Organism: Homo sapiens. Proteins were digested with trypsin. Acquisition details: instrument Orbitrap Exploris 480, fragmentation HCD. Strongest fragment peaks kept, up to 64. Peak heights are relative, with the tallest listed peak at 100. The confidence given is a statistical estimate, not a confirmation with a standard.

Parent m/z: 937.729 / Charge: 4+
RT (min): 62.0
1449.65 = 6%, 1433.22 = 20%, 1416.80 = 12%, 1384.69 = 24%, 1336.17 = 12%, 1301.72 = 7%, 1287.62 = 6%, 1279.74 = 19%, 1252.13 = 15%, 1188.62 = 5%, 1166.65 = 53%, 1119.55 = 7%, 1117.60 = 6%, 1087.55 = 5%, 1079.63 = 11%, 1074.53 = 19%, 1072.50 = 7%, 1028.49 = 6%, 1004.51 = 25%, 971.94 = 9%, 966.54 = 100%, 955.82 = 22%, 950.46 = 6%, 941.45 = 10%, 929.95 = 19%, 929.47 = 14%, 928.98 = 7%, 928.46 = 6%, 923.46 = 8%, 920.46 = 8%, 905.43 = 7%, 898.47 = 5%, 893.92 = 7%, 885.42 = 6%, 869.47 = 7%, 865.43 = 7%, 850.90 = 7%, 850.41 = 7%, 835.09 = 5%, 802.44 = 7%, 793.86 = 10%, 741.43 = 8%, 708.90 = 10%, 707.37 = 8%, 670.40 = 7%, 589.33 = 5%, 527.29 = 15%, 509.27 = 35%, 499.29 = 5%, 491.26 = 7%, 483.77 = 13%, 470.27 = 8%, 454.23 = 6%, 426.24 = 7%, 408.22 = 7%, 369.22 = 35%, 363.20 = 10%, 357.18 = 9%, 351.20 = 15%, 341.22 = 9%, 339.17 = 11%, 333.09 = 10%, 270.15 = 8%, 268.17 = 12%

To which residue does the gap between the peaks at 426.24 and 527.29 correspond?
The difference is 101.05, which corresponds to threonine (T), residue mass 101.05.

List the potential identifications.
GTPLGTPATSPPPAPLC[+57.0215]HSDDYVHISLPQATVTPPR, 99%

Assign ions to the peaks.
internal PLG (268.17), internal TPA (270.15), a4 (341.22), b4-H2O (351.20), internal PATS (357.18), internal PPPA (363.20), b4 (369.22), b5-H2O (408.22), b5 (426.24), internal PATSP (454.23), y4 (470.27), y9++ (483.77), b6-H2O (509.27), b6 (527.29), y6 (670.40), y13++ (708.90), y7 (741.43), y22+++ (835.09), b10-H2O (865.43), b19++ (920.46), y25+++ (923.46), y26+++ (955.82), y9 (966.54), y30+++ (1074.53), y10 (1079.63), y11 (1166.65), y22++ (1252.13), y12 (1279.74), y24++ (1336.17), y25++ (1384.69), y13 (1416.80), y26++ (1433.22)

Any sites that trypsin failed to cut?
None were missed.